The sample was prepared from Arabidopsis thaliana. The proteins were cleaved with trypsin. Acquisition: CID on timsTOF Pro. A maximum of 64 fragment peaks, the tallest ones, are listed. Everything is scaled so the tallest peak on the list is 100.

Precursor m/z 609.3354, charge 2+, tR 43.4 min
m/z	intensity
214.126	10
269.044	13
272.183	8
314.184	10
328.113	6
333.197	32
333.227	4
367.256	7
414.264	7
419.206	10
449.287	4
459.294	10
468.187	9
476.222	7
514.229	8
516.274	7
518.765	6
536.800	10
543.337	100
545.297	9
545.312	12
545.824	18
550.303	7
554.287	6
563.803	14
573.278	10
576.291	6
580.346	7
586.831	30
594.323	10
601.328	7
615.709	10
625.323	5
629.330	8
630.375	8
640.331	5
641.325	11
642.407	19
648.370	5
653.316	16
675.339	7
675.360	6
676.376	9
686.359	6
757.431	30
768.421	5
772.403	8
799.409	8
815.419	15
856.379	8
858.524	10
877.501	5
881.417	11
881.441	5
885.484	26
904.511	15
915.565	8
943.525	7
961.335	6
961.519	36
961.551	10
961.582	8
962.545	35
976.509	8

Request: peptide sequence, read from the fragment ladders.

Precursor (2+) at m/z 609.3354: neutral mass 1216.656 Da.

y series, reading in from the C-terminus, initial value water plus a proton (19.018):
y2 333.197: +314.179 = possibly K + W
y4 543.337: +210.140 = possibly L/I + P
y5 642.407: +99.070 = V
y6 757.431: +115.024 = D
y7 904.511: +147.080 = F
y8 961.519: +57.008 = G
What is left from the last y ion to MH+: 256.14 = possibly K + Q

b series read N-terminus first; origin at a proton (1.007):
b? 314.184: +313.177 = an open gap
b? 576.291: +262.107 = possibly D + F
b? 772.403: +196.112 = possibly P + V
b? 885.484: +113.081 = L/I
From the final b ion to the whole peptide (MH+ minus water): 314.17 = possibly K + W

Joining the ladders at b 772.403 and y 543.337: 97.07 = P

Partial sequence: <gap 256.14>GFDVPL<gap 314.179>. Mass does not tell L from I, so L stands for either.

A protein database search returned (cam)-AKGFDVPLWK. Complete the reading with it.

The gap of 256.14 is (cam)-AK, calculated 256.154.
The gap of 314.179 is WK, calculated 314.174.
Total: 1216.660 Da calculated, 1216.656 Da from the precursor.

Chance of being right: 0.85
Labelled peaks:
543.337	y4
961.519	y8
333.197	y2
757.431	y6
885.484	b8
642.407	y5
904.511	y7
545.312	y9++
314.184	b3
536.800	y9-NH3++
772.403	b7
675.339	b6
943.525	y8-H2O
576.291	b5